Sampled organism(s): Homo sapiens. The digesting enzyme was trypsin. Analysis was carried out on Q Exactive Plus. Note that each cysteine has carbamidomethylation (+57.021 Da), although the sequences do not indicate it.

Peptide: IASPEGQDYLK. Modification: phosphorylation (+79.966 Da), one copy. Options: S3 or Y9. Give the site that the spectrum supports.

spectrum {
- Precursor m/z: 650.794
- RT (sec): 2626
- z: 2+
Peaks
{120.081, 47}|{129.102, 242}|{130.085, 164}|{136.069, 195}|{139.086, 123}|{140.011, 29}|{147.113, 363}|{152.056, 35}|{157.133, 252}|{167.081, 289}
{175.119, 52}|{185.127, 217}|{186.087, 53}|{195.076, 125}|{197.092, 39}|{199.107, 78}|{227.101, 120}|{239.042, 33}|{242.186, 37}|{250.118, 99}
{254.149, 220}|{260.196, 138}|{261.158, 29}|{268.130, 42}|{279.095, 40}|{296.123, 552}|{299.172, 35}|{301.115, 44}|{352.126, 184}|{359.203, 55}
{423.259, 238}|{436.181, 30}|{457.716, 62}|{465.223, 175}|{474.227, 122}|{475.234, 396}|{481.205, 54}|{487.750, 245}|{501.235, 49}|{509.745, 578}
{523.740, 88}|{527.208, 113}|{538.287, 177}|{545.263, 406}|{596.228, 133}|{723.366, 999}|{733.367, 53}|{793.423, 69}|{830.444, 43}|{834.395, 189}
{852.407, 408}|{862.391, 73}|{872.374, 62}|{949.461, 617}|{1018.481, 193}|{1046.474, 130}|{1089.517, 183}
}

The assignment to S3 agrees with y_6 at 723.366, y_7 at 852.407 and y_8 at 949.461, while the assignment to Y9 does not. The modified site is S3, giving IAS(ph)PEGQDYLK.

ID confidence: 99%
Peaks accounted for: 147.113 [y_1 +K]; 260.196 [y_2 +L]; 423.259 [y_3 +Y]; 538.287 [y_4 +D]; 723.366 [y_6 +GQ]; 852.407 [y_7 +E]; 949.461 [y_8 +P]; 475.234 [y_8²⁺]; 185.127 [b_2 +IA]; 352.126 [b_3 +S(ph)]; 129.102 [y_1-H2O]; 130.085 [y_1-NH3]; 242.186 [y_2-H2O]; 834.395 [y_7-H2O]; 1018.481 [y_9-H3PO4]; 509.745 [y_9-H3PO4²⁺]; 1089.517 [y_10-H3PO4]; 545.263 [y_10-H3PO4²⁺]; 254.149 [b_3-H3PO4]; 157.133 [a_2]; 186.087 [GQ internal]; 199.107 [PE-CO internal]; 227.101 [PE internal]; 239.042 [AS(ph) internal]; 279.095 [DY internal]; 301.115 [GQD internal]; 527.208 [PEGQD internal]